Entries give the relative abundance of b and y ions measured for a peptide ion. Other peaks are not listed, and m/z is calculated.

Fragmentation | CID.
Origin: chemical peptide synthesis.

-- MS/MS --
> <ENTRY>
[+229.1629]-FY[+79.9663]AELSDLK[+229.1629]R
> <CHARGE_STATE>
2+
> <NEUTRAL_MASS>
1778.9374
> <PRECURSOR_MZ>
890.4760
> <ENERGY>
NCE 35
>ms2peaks
  1605.833 <12> b9+
  1403.713 <11> y9+
  1248.575 <4> b8+
  1160.684 <8> y8+
  1135.491 <89> b7+
  1089.646 <6> y7+
  1020.464 <2> b6+
  960.604 <29> y6+
  933.432 <11> b5+
  847.520 <30> y5+
  820.348 <90> b4+
  803.420 <21> b9++
  760.488 <13> y4+
  702.360 <6> y9++
  691.305 <6> b3+
  645.461 <100> y3+
  620.268 <6> b2+
  545.327 <3> y7++
  532.377 <6> y2+
  377.239 <15> b1+

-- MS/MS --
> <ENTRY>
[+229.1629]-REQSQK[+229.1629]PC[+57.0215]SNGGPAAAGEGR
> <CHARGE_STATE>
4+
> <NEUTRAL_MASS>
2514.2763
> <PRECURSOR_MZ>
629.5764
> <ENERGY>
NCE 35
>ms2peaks
  1300.570 <3> y14+
  1078.058 <3> b17++
  1065.513 <2> y19++
  1049.547 <1> b16++
  1043.486 <2> y12+
  1014.028 <4> b15++
  1000.992 <2> y18++
  978.510 <4> b14++
  956.454 <2> y11+
  936.963 <3> y17++
  894.465 <47> b12++
  893.447 <3> y16++
  865.954 <16> b11++
  858.463 <3> b5+
  842.411 <8> y10+
  837.443 <12> b10++
  829.418 <7> y15++
  785.390 <6> y9+
  781.062 <16> b19+++
  762.055 <100> b18+++
  736.906 <1> b8++
  730.405 <2> b4+
  728.369 <23> y8+
  719.041 <20> b17+++
  710.678 <2> y19+++
  700.034 <30> b16+++
  676.355 <58> b15+++
  667.664 <8> y18+++
  652.676 <79> b14+++
  650.789 <3> y14++
  643.372 <18> b3+
  631.316 <2> y7+
  608.364 <16> b6++
  602.262 <27> y13++
  596.646 <94> b12+++
  577.638 <23> b11+++
  560.279 <39> y6+
  558.631 <33> b10+++
  553.281 <4> y15+++
  522.247 <6> y12++
  520.617 <6> b9+++
  515.314 <3> b2+
  491.606 <3> b8+++
  489.242 <35> y5+
  438.263 <4> b7+++
  429.735 <4> b5++
  418.204 <20> y4+
  405.912 <7> b6+++
  393.199 <1> y9++
  386.271 <2> b1+
  365.706 <2> b4++
  364.688 <12> y8++
  361.183 <1> y3+
  322.190 <2> b3++
  258.161 <3> b2++
  232.140 <21> y2+

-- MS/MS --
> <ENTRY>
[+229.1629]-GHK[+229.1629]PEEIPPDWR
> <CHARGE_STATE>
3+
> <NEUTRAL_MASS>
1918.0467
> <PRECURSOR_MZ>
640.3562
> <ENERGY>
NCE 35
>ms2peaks
  1249.730 <3> b7+
  1138.553 <1> y9+
  872.975 <4> b11++
  783.415 <1> y6+
  781.508 <3> b3+
  779.935 <100> b10++
  748.409 <1> y10++
  673.895 <2> b8++
  670.331 <3> y5+
  625.369 <14> b7++
  569.780 <3> y9++
  568.827 <8> b6++
  504.306 <2> b5++
  391.258 <3> b3++
  361.198 <38> y2+

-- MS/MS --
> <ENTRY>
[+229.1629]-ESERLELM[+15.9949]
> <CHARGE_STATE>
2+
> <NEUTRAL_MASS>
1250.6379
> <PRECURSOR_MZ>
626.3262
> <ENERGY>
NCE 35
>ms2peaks
  1086.599 <12> b7+
  973.515 <7> b6+
  893.440 <12> y7+
  844.473 <3> b5+
  806.408 <2> y6+
  731.389 <7> b4+
  677.365 <11> y5+
  575.287 <16> b3+
  543.803 <100> b7++
  521.264 <5> y4+
  487.261 <92> b6++
  446.245 <4> b2+
  422.740 <7> b5++
  366.198 <13> b4++
  359.213 <10> b1+
  279.137 <6> y2+

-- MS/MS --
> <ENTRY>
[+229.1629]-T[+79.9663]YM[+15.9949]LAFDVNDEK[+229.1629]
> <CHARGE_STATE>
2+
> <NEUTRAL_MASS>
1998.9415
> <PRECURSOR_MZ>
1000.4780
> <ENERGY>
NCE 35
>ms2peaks
  1624.680 <8> b11+
  1589.772 <25> y11+
  1495.638 <23> b10+
  1426.708 <11> y10+
  1380.611 <8> b9+
  1279.673 <28> y9+
  1266.568 <8> b8+
  1167.500 <54> b7+
  1166.589 <52> y8+
  1095.552 <54> y7+
  1052.473 <17> b6+
  948.484 <52> y6+
  905.404 <32> b5+
  834.367 <43> b4+
  833.457 <100> y5+
  795.390 <5> y11++
  734.388 <29> y4+
  721.283 <15> b3+
  640.340 <11> y9++
  620.345 <12> y3+
  583.798 <3> y8++
  574.248 <8> b2+
  548.280 <2> y7++
  505.318 <80> y2+
  474.745 <3> y6++
  411.184 <20> b1+
  376.276 <57> y1+

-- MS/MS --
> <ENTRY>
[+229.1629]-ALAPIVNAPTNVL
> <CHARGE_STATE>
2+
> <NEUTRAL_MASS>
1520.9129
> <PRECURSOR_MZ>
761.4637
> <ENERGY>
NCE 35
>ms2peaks
  1177.714 <2> b10+
  1108.636 <7> y11+
  1037.599 <26> y10+
  979.614 <100> b8+
  908.577 <26> b7+
  827.462 <12> y8+
  794.534 <40> b6+
  728.394 <21> y7+
  614.351 <17> y6+
  543.314 <48> y5+
  485.328 <26> b3+
  414.291 <10> b2+
  301.207 <2> b1+

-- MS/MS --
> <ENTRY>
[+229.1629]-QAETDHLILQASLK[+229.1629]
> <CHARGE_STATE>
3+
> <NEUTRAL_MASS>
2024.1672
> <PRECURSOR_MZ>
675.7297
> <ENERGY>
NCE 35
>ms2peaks
  1250.694 <1> b9+
  1137.610 <2> b8+
  1024.526 <2> b7+
  1001.656 <9> y7+
  911.442 <5> b6+
  888.572 <29> y6+
  834.480 <2> y13++
  825.457 <9> b13++
  798.962 <1> y12++
  775.488 <39> y5+
  774.383 <13> b5+
  768.915 <22> b12++
  734.440 <3> y11++
  725.399 <78> b11++
  689.880 <52> b10++
  683.916 <1> y10++
  659.356 <4> b4+
  647.429 <43> y4+
  626.403 <74> y9++
  576.392 <54> y3+
  569.309 <100> b8++
  558.308 <6> b3+
  557.873 <1> y8++
  512.767 <93> b7++
  489.360 <28> y2+
  456.225 <35> b6++
  444.789 <4> y6++
  429.266 <1> b2+
  376.276 <42> y1+
  358.229 <2> b1+